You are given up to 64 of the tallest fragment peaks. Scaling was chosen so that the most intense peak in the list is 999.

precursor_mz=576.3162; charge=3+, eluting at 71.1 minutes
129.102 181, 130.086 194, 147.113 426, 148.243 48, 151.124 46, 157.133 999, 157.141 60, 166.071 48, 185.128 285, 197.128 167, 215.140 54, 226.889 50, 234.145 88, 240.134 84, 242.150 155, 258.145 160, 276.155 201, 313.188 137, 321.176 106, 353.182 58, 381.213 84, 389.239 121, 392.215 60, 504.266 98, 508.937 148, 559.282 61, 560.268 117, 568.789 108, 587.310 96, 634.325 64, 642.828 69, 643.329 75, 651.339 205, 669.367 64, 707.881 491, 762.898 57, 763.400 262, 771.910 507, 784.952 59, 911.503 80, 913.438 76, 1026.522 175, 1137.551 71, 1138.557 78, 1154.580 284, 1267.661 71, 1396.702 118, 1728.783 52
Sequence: ALQLQARAELEDIEK 99%
Modifications: none | Calculated monoisotopic mass: 1725.9261 Da | Intensity explained: 65% | Backbone bonds with an ion: 8 of 14 | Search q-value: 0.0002 | From protein: E3 ubiquitin-protein ligase UNKL isoform X1 (LOC113492193, A0A7E5VAM7) | Position in protein: 595-609 | Taxon: Trichoplusia ni
Fragment assignments:
129.102 181 y1-H2O, 130.086 194 y1-NH3, 147.113 426 y1, 148.243 48 none, 151.124 46 none, 157.133 999 a2, 157.141 60 none, 166.071 48 none, 185.128 285 b2, 197.128 167 none, 215.140 54 none, 226.889 50 none, 234.145 88 none, 240.134 84 none, 242.150 155 int. LQ, 258.145 160 y2-H2O, 276.155 201 y2, 313.188 137 b3, 321.176 106 none, 353.182 58 none, 381.213 84 none, 389.239 121 y3, 392.215 60 none, 504.266 98 y4, 508.937 148 none, 559.282 61 none, 560.268 117 none, 568.789 108 none, 587.310 96 y10²⁺, 634.325 64 none, 642.828 69 y11-NH3²⁺, 643.329 75 y11-NH3²⁺ 13C, 651.339 205 y11²⁺, 669.367 64 none, 707.881 491 y12²⁺, 762.898 57 y13-H2O²⁺, 763.400 262 y13-NH3²⁺, 771.910 507 y13²⁺, 784.952 59 none, 911.503 80 none, 913.438 76 none, 1026.522 175 none, 1137.551 71 none, 1138.557 78 none, 1154.580 284 none, 1267.661 71 none, 1396.702 118 none, 1728.783 52 none

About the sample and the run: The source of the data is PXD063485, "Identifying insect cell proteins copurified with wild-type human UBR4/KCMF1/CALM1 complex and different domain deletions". The sample material stems from Trichoplusia ni. Complexes overexpressed in High Five cells, purified by HisTrap and size-exclusion chromatography; in-solution urea denaturation, DTT/IAA, digestion with trypsin, LysC or AspN (semi-specific N-terminal search); Orbitrap Exploris 480. Sample conditions: strain: High Five cells; material: purified recombinant human UBR4/KCMF1/CALM1 complex with copurified insect proteins; extract: HisTrap affinity and size-exclusion purification. Proteins were digested with trypsin. Tandem mass spectra were obtained on Orbitrap Exploris 480 by means of HCD fragmentation.